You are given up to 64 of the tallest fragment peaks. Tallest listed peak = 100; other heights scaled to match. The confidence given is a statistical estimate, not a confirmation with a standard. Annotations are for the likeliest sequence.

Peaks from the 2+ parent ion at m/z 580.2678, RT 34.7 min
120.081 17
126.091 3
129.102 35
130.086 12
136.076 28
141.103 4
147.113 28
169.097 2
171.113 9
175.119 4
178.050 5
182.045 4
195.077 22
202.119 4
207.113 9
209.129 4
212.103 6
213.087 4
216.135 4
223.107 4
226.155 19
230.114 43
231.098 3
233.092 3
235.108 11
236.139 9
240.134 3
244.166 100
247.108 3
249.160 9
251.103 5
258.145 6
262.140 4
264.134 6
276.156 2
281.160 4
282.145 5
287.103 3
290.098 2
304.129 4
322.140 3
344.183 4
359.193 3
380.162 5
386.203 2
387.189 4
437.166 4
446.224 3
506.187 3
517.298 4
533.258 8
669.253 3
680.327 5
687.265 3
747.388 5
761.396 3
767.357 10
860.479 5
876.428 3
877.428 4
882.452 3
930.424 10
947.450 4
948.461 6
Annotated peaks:
y1 +K: 147.113
y2 +P: 244.166
y3 +D: 359.193
y4 +S: 446.224
y5 +S: 533.258
y6 +F: 680.327
y7 +S: 767.357
y8 +Y: 930.424
b2 +TQ: 230.114
y1-H2O: 129.102
y1-NH3: 130.086
y2-H2O: 226.155
b2-H2O: 212.103
b2-NH3: 213.087
a2: 202.119
internal SF-CO: 207.113
internal YS-CO: 223.107
internal YS-H2O: 233.092
internal SF: 235.108
internal YS: 251.103
internal SSD: 290.098
internal SFS-H2O: 304.129
internal SFS: 322.140
internal FSSD: 437.166
F immonium: 120.081
Y immonium: 136.076
Potential peptides:
1) TQYSFSSDPK | 99%
Chemical formula: C51H74N12O19
Monoisotopic mass: 1158.5193 Da
Mass error: +1.5 ppm
Bonds covered: 8 of 9
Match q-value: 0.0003
Precursor neutral mass: 1158.521 Da
Stretches of unproven order: T1-Q2

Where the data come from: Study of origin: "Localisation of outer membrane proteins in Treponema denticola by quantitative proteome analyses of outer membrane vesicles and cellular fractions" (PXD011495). The sample was sourced from Treponema denticola ATCC 35405. Proteins were cut into peptides with trypsin. The instrument in this experiment was Q Exactive; ions were fragmented by HCD.